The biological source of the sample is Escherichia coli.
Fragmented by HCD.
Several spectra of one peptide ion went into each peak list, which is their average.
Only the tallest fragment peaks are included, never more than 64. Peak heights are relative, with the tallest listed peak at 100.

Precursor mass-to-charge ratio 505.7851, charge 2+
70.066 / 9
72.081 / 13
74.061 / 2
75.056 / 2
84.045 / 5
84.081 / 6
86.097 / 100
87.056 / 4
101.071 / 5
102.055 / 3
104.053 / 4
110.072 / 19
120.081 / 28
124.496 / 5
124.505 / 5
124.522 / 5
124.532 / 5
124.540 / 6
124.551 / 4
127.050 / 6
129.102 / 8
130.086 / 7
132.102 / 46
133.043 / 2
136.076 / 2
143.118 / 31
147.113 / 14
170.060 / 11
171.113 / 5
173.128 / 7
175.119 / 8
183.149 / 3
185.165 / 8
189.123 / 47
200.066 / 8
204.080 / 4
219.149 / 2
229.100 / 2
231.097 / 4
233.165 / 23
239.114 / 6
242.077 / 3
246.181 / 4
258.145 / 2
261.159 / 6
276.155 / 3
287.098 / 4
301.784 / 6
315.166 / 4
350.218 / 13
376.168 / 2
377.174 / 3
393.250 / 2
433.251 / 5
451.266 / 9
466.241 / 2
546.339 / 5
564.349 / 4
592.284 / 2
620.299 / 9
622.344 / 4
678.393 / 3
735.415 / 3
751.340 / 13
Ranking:
#1 LVHTLNGSGL, secure
Theoretical neutral mass: 1009.5556 Da; Matched intensity: 51%; Species: Escherichia coli; Residues whose order the peaks leave open: L1-H3
Assigned peaks:
mz,ion
72.081,imm(V)
74.061,imm(T)
86.097,imm(L/I)
87.056,imm(N)
110.072,imm(H)
132.102,y1
171.113,y2-H2O
185.165,a2
189.123,y2
239.114,HT internal
258.145,y3-H2O
276.155,y3
315.166,y4-H2O
350.218,b3
433.251,b4-H2O
451.266,b4
466.241,HTLN internal
546.339,b5-H2O
564.349,b5
678.393,b6
735.415,b7